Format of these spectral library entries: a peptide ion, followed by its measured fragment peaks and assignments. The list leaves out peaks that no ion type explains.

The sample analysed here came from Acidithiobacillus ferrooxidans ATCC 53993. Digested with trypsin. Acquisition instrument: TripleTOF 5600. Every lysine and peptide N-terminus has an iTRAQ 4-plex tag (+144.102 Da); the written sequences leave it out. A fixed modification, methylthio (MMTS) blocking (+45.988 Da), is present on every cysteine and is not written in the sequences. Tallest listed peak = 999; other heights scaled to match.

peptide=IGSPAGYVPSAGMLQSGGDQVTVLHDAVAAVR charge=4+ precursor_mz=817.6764
110.069, 474 imm H; 136.073, 584 imm Y; 145.108, 169 cleaved tag; 313.149, 272 int(GSPA); 384.232, 346 b3-H2O; 402.246, 432 b3; 570.334, 259 b5; 586.362, 485 y6
627.355, 857 b6; 701.387, 327 y7; 762.429, 643 a7; 790.420, 999 b7; 838.450, 525 y8; 889.490, 709 b8; 951.535, 675 y9; 1050.602, 326 y10
1151.643, 612 y11; 1201.623, 158 b12; 1250.714, 205 y12; 1378.784, 142 y13; 1607.854, 155 y16; 1694.888, 249 y17
Assignment confidence: 0.99

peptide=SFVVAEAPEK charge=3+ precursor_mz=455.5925
145.111, 258 cleaved tag; 232.144, 77 b1; 291.219, 999 y1; 379.211, 167 b2; 402.251, 65 y2-H2O; 420.261, 149 y2; 450.281, 120 a3; 478.285, 215 b3
517.308, 152 y3; 577.339, 108 b4; 648.383, 105 b5; 699.388, 34 y5-H2O
Assignment confidence: 0.99

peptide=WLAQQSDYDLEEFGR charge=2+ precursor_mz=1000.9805
145.110, 303 cleaved tag; 175.120, 60 y1; 232.143, 74 y2; 303.195, 168 a1; 331.188, 691 b1; 362.186, 60 y3-NH3; 379.209, 281 y3; 416.274, 60 a2
444.273, 373 b2; 508.242, 150 y4; 515.310, 495 b3; 615.375, 96 a4; 637.299, 120 y5; 643.369, 369 b4; 733.349, 60 y6-NH3; 750.380, 999 y6
771.433, 204 b5; 848.369, 73 y7-NH3; 858.460, 96 b6; 865.404, 158 y7; 956.477, 52 b7-NH3; 973.499, 176 b7; 992.483, 104 prec-NH3²⁺; 1028.476, 770 y8
1143.498, 248 y9; 1230.527, 569 y10; 1234.555, 79 b9-NH3; 1251.576, 176 b9; 1340.595, 81 y11-H2O; 1341.557, 217 y11-NH3; 1358.592, 551 y11; 1364.680, 75 b10
1468.648, 366 y12-H2O; 1469.629, 188 y12-NH3; 1486.664, 490 y12; 1540.651, 87 y13-NH3; 1557.696, 939 y13; 1622.774, 95 b12; 1670.772, 776 y14
Assignment confidence: 0.99